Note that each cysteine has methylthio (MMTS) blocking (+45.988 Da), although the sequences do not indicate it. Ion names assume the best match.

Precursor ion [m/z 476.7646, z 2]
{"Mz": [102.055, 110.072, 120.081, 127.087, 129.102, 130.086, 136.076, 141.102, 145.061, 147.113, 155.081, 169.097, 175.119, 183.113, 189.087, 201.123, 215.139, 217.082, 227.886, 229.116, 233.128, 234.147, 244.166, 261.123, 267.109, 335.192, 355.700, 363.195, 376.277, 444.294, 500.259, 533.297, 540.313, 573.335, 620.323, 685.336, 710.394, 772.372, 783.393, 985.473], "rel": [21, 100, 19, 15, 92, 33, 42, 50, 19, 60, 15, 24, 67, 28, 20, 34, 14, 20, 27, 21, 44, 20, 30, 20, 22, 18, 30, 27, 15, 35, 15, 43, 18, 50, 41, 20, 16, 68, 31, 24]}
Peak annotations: {"y1+ +R": 175.12, "y4+ +VVA": 444.29, "y5+ +E": 573.34, "y6+ +H": 710.39, "y6++": 355.70, "a2+": 215.14, "immonium E": 102.06, "immonium H": 110.07}
ID: LEHEVVAR, 0.99
Modifications: none | Chemical formula: C41H69N13O13 | Monoisotopic mass: 951.5138 Da | Intensity explained: 25% | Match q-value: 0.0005 | Source protein: Chromodomain-helicase-DNA-binding protein 8 (CHD8, Q9HCK8) | Protein positions: 2026-2033 | Precursor neutral mass: 951.515 Da | Order not fixed by the main ion series: L1-E2, V5-A7

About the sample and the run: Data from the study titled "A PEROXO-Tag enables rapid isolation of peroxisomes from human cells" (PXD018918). Derived from Homo sapiens. Sample conditions: strain: HEK293T; material: whole-cell lysate; extract: none (whole-cell digest); pool: Control-PEROXO and HA-PEROXO cells combined, high pH fractionated. The sample was digested using trypsin. Spectra were acquired on Q Exactive HF-X.